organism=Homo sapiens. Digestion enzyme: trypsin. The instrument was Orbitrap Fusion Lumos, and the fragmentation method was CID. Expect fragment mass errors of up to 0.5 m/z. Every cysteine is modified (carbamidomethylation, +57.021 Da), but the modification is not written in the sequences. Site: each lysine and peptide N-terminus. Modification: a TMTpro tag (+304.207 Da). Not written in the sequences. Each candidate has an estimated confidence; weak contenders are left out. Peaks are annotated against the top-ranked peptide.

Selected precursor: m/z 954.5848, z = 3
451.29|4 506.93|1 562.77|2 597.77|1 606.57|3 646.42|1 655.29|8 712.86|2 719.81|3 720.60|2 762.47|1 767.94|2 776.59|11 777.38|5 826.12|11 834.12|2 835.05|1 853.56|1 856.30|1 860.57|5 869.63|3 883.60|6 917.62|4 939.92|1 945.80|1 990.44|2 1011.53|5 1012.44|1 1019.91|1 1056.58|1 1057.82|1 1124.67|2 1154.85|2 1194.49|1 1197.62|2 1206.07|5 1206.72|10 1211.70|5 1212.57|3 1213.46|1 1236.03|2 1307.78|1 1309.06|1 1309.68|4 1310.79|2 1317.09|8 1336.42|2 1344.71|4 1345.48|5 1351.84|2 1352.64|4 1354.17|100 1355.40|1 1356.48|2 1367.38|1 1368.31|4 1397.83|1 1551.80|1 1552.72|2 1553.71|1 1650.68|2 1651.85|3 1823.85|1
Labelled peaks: {"y1": 451.29, "y5++": 606.57, "b6++": 655.29, "y7++": 712.86, "b7++": 719.81, "b8++": 776.59, "b9++": 826.12, "b10-H2O++": 860.57, "b10++": 869.63, "y2": 883.60, "y3": 1011.53, "y3 13C": 1012.44, "y4": 1124.67, "b13++": 1206.07, "y5": 1211.70, "y5 13C": 1212.57, "b6": 1309.68, "b8": 1551.80}
Possible sequences:
#1 SKQLEDELVSLQKK: high
Theoretical neutral mass: 2860.7380 Da
Intensity explained: 29%
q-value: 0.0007
Protein's organism: Homo sapiens
Measured neutral mass: 2860.733 Da
Residues the ladder does not order: S1-D6